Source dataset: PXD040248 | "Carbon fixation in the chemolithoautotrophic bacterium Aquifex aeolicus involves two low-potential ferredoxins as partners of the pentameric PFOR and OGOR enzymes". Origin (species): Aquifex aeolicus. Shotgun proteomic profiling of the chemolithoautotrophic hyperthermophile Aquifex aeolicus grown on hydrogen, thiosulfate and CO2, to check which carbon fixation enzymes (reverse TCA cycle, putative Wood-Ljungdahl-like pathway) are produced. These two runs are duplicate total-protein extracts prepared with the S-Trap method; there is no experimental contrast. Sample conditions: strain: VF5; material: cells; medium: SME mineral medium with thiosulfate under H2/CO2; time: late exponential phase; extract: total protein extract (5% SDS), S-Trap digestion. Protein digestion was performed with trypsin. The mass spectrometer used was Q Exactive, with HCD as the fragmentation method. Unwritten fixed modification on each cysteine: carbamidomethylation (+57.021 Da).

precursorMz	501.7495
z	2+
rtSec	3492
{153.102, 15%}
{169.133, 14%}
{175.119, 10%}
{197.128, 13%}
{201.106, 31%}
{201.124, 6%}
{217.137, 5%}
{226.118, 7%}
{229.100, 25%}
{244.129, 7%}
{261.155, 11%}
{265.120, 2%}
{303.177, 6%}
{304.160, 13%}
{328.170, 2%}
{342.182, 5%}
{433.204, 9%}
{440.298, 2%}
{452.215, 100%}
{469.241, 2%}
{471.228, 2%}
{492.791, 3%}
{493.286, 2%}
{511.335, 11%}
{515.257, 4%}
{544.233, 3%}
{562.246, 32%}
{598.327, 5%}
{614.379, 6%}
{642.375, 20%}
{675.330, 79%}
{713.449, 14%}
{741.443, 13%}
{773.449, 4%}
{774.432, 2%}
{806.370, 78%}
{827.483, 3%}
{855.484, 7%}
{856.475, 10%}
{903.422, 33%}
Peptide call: VPMIEEER (very strong, 99%)
Molecular formula: C42H71N11O15S; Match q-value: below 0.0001; Protein: Malate dehydrogenase 1 (mdh1, O67655); Position in protein: 300-307; Taxon: Aquifex aeolicus; Order taken from the database: none
Fragment ions: 175.119 (y(1)+) | 304.160 (y(2)+) | 433.204 (y(3)+) | 562.246 (y(4)+) | 675.330 (y(5)+) | 806.370 (y(6)+) | 903.422 (y(7)+) | 452.215 (y(7)++) | 197.128 (b(2)+) | 328.170 (b(3)+) | 544.233 (y(4)-H2O+) | 169.133 (a(2)+) | 201.106 (PM-CO internal) | 229.100 (PM internal) | 342.182 (PMI internal) | 471.228 (PMIE internal)